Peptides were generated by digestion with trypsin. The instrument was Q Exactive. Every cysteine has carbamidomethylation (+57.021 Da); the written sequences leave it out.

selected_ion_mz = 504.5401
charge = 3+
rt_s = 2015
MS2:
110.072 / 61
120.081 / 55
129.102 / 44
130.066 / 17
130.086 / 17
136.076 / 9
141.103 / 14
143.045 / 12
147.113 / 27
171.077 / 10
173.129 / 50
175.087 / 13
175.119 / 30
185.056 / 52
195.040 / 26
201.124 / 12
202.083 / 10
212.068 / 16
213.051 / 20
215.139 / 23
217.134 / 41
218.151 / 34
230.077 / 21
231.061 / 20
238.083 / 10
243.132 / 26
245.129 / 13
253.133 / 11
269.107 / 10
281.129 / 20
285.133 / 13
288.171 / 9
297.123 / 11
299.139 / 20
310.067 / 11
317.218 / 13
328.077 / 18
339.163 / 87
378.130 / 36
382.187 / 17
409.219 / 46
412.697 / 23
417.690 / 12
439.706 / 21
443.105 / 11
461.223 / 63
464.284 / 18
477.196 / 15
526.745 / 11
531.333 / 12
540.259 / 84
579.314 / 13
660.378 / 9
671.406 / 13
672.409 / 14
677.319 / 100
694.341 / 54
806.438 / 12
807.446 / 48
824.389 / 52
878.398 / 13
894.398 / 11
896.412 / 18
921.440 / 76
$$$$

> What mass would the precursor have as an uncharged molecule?
Neutral mass = 3 × (m/z − 1.00728) = 1510.598 Da.

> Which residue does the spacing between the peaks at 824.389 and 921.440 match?
The distance between the peaks is 97.051, which fits the residue mass of proline (P), 97.053.

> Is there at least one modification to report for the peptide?
No, there is none to report.

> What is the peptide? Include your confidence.
DNDDMPFHMSFR (confidence 0.99)

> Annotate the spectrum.
110.072  H immonium
120.081  F immonium
175.119  y1
202.083  a2
212.068  b2-H2O
213.051  b2-NH3
217.134  internal PF-CO
230.077  b2
231.061  internal DD
245.129  internal PF
269.107  internal HM
285.133  internal FH
328.077  b3-NH3
339.163  y5++
382.187  internal PFH
409.219  y3
412.697  y6++
443.105  b4-NH3
461.223  y7++
526.745  y8++
540.259  y4
677.319  y5
824.389  y6
921.440  y7

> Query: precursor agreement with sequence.
From the calculated m/z, 504.5396, an error of +1.0 ppm follows.

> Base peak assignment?
For m/z 677.319, the assignment is y5: the last 5 residues (HMSFR), charge 1+.

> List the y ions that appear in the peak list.
y1, y3, y4, y5, y6, y7 and y8.